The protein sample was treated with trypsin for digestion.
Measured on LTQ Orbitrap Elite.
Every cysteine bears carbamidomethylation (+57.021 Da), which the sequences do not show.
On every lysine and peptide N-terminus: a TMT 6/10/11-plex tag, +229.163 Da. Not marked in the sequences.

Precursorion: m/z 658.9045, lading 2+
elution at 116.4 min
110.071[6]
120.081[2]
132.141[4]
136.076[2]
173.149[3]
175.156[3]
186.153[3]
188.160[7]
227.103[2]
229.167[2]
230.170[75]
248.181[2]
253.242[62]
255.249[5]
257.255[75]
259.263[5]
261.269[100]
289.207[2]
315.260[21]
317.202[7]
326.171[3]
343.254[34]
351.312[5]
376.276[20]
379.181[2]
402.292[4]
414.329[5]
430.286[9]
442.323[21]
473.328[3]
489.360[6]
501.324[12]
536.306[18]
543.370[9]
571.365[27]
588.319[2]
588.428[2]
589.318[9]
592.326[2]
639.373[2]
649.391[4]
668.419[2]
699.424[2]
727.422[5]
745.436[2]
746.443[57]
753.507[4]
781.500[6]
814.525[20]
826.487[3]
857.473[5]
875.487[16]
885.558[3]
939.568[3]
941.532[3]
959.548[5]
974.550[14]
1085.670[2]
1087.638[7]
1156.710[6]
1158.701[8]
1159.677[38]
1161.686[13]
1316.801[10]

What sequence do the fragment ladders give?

The precursor, m/z 658.9045 with charge state 2+, has neutral mass 1315.794 Da.

y series, reading in from the C-terminus, initial value water plus a proton (19.018):
y1 376.276: +357.258 = K(+229.16)
y2 536.306: +160.030 = C(+57.02)
y3 649.391: +113.085 = L/I
y4 746.443: +97.052 = P
y5 875.487: +129.044 = E
y6 974.550: +99.063 = V
Remainder from the last y ion to MH+: 342.25 = L/I with the terminal +229.16

b ladder from the N-terminus, baseline proton = 1.007:
b1 343.254: +342.247 = L/I with the terminal +229.16
b2 442.323: +99.069 = V
b3 571.365: +129.042 = E
b4 668.419: +97.054 = P
b5 781.500: +113.081 = L/I
b6 941.532: +160.032 = C(+57.02)
Whole peptide (MH+, less water) minus the last b ion: 357.26 = K(+229.16)

The peptide that matches is LVEPLCK, with a calculated mass of 1315.794 Da. Note that the steps do not separate L from I.

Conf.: 99%
Matched peaks:
* 376.276 = y(1)
* 536.306 = y(2)
* 649.391 = y(3)
* 746.443 = y(4)
* 875.487 = y(5)
* 974.550 = y(6)
* 343.254 = b(1)
* 442.323 = b(2)
* 571.365 = b(3)
* 668.419 = b(4)
* 781.500 = b(5)
* 941.532 = b(6)
* 857.473 = y(5)-H2O
* 315.260 = a(1)
* 414.329 = a(2)
* 543.370 = a(3)
* 753.507 = a(5)
* 1316.801 = parent
* 326.171 = VEP internal
* 230.170 = tag ion